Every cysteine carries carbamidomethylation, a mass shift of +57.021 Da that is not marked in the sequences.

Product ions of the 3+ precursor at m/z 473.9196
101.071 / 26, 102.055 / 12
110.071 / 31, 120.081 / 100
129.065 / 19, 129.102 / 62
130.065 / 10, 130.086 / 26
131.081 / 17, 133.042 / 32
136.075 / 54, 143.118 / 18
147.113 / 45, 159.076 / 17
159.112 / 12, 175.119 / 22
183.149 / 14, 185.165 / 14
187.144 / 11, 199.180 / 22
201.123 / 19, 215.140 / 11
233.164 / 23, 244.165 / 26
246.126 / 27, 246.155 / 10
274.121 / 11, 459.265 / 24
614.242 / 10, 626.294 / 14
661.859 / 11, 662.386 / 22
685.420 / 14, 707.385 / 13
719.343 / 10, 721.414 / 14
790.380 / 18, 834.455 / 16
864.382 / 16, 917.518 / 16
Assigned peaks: 101.071 (a2), 110.071 (imm H), 120.081 (imm F), 129.065 (b2), 129.102 (y1-H2O), 130.086 (y1-NH3), 133.042 (imm C(cam)), 136.075 (imm Y), 147.113 (y1), 459.265 (y7++), 707.385 (y5), 917.518 (y7)
Candidates, best first:
- GACLTPIHFYIK (90%)
Mods: only the fixed ones
Elemental formula: C67H102N16O16S
Precursor mass error: -0.8 ppm
Matched intensity: 51%
Observed mass: 1418.737 Da

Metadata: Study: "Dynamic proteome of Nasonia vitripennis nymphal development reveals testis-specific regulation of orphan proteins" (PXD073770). In terms of species, the sample is from Nasonia vitripennis. Cleavage enzyme: trypsin. Spectrometer: Q Exactive HF.